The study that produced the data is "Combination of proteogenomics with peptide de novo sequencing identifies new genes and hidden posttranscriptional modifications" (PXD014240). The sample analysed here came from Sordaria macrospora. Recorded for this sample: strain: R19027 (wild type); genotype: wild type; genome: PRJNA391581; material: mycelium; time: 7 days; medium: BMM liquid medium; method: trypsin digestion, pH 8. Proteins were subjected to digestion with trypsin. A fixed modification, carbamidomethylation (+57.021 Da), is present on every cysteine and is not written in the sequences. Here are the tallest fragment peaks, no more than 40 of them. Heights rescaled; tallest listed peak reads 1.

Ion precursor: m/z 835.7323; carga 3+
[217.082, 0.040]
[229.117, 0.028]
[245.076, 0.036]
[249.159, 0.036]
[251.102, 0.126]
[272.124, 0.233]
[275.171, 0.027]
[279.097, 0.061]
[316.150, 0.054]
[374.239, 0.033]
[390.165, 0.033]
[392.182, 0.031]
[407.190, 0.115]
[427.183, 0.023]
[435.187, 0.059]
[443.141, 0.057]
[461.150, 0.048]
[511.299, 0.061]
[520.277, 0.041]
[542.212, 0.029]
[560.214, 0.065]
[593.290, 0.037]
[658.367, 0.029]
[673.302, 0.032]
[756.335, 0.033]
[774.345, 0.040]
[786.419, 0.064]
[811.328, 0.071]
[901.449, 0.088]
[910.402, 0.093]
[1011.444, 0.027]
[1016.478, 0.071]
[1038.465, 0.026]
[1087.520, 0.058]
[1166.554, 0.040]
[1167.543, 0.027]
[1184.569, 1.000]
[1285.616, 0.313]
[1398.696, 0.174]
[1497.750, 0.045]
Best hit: GVDYIDESEVLTPADDQFHVQK
Confidence in the match: firm
Other possibilities: none
Molecular formula: C110H165N27O40
Calculated monoisotopic mass: 2504.1707 Da
Mass error: +1.7 ppm
Share of listed intensity explained: 80%
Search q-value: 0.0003
From protein: pyridoxal 5'-phosphate synthase (glutamine hydrolyzing) (SMACR_04671, A0A8S8ZUG5)
Protein positions: 100-121
Precursor neutral mass: 2504.175 Da
Cleavage: one end was not made by the enzyme
Fragment matches: [(217.082, "internal-ES"), (229.117, "internal-ID"), (245.076, "internal-DE"), (251.102, "internal-DY-CO"), (272.124, "b3"), (275.171, "y2"), (279.097, "internal-DY"), (316.150, "internal-SEV"), (374.239, "y3"), (392.182, "internal-DYI"), (407.190, "a4"), (435.187, "b4"), (461.150, "internal-DESE"), (511.299, "y4"), (658.367, "y5"), (786.419, "y6"), (901.449, "y7"), (1016.478, "y8"), (1087.520, "y9"), (1166.554, "y10-H2O"), (1167.543, "y10-NH3"), (1184.569, "y10"), (1285.616, "y11"), (1398.696, "y12")]